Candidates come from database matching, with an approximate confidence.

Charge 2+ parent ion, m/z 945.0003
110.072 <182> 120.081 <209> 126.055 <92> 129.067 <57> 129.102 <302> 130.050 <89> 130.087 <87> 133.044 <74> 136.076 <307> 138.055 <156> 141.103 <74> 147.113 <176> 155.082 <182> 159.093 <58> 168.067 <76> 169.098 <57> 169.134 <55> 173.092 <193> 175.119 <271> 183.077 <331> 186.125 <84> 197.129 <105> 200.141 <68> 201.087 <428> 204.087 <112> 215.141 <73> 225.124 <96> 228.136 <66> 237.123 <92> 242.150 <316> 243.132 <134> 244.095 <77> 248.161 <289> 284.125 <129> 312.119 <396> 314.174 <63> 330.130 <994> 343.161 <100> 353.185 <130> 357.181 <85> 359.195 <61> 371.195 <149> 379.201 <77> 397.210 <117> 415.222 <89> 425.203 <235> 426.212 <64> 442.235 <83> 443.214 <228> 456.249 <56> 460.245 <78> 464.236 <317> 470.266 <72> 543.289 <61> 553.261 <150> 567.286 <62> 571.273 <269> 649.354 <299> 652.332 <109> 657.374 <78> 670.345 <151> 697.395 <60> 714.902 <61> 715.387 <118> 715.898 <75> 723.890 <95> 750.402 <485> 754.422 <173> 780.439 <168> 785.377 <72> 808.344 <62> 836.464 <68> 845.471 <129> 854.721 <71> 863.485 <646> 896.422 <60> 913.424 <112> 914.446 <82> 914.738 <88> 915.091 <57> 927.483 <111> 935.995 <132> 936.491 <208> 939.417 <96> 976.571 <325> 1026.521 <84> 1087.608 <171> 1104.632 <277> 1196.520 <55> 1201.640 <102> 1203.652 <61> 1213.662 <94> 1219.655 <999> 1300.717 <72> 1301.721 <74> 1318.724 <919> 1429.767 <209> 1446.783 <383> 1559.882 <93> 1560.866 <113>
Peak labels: y1-18 at 129.102; y1-17 at 130.087; y1 at 147.113; a2 at 173.092; b2-18 at 183.077; internal LT-18 at 197.129; internal QV-28 at 200.141; b2 at 201.087; internal LT at 215.141; internal QV at 228.136; internal LQ at 242.150; internal DQ at 244.095; y2 at 248.161; b3-18 at 312.119; internal AEL at 314.174; b3 at 330.130; internal QVD at 343.161; internal ELQ-18 at 353.185; internal DQI at 357.181; y3-18 at 359.195; internal ELQ at 371.195; a4 at 415.222; b4-18 at 425.203; b4 at 443.214; internal LQVD at 456.249; y4 at 464.236; internal ELQV at 470.266; b5-18 at 553.261; b5 at 571.273; y5 at 649.354; b6-18 at 652.332; b6 at 670.345; y12-17^2+ at 715.387; y12^2+ at 723.890; y6 at 750.402; y13^2+ at 780.439; b7 at 785.377; y7-18 at 845.471; y7 at 863.485; b8 at 913.424; parent-18^2+ at 935.995; parent-17^2+ at 936.491; y8 at 976.571; b9 at 1026.521; y9-17 at 1087.608; y9 at 1104.632; y10-18 at 1201.640; y10 at 1219.655; y11-18 at 1300.717; y11-18 13C at 1301.721; y11 at 1318.724; y12-17 at 1429.767; y12 at 1446.783; y13 at 1559.882
Sequences that fit:
1. EAELQVDQILTK[Carbamidomethyl]SETK (highly likely)
PTMs: carbamidomethylation on K12 | Formula: C80H137N21O31 | Monoisotopic mass: 1887.9789 Da | Bond coverage: 13 of 15 | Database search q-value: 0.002 | Protein's organism: Homo sapiens

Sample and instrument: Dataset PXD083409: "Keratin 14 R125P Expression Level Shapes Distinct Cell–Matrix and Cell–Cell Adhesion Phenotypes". The sample was taken from Homo sapiens. The sample: material: integrin adhesion complexes from keratinocytes; time: 72 h culture; extract: DTBP-crosslinked integrin adhesion complex isolation, in-gel trypsin digestion. Peptides were generated by digestion with trypsin. Instrument = Q Exactive HF.